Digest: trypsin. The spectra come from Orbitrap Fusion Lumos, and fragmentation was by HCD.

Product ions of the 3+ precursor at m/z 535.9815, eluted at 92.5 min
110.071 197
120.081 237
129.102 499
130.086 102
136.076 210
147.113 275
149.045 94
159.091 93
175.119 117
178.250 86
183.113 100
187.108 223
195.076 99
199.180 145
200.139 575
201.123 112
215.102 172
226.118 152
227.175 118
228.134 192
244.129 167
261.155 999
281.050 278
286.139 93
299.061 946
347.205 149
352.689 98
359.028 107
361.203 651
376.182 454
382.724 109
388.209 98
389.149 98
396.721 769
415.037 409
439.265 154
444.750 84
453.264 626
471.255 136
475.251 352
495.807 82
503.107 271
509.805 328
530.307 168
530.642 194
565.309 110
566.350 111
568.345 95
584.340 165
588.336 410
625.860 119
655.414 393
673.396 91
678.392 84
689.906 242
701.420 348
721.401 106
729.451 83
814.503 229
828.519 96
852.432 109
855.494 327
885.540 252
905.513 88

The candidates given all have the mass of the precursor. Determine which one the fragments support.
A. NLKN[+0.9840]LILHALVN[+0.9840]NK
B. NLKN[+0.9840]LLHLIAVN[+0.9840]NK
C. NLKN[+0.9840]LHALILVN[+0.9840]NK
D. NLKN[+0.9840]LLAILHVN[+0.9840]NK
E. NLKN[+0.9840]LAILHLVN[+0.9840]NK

(C)
The matched b and y ions number 14 for A, 12 for B, 22 for C, 12 for D and 14 for E.

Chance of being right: 99%
Annotated peaks: imm H = 110.071, y1-H2O = 129.102, y1-NH3 = 130.086, y1 = 147.113, internal VN[+0.9840]-CO = 187.108, internal LI-CO = 199.180, a2 = 200.139, internal VN[+0.9840] = 215.102, internal LI = 227.175, b2 = 228.134, y2-NH3 = 244.129, y2 = 261.155, b6-NH3^2 = 352.689, b6^2 = 361.203, y3 = 376.182, b7-NH3^2 = 388.209, b7^2 = 396.721, b8-NH3^2 = 444.750, b8^2 = 453.264, b4 = 471.255, y4 = 475.251, b9^2 = 509.805, parent-NH3^3 = 530.307, parent-NH3^3 iso1 = 530.642, b10^2 = 566.350, y10^2 = 568.345, b5 = 584.340, y5 = 588.336, y11^2 = 625.860, b12^2 = 673.396, y12^2 = 689.906, y6 = 701.420, b6 = 721.401, y7 = 814.503, y8 = 885.540, b8 = 905.513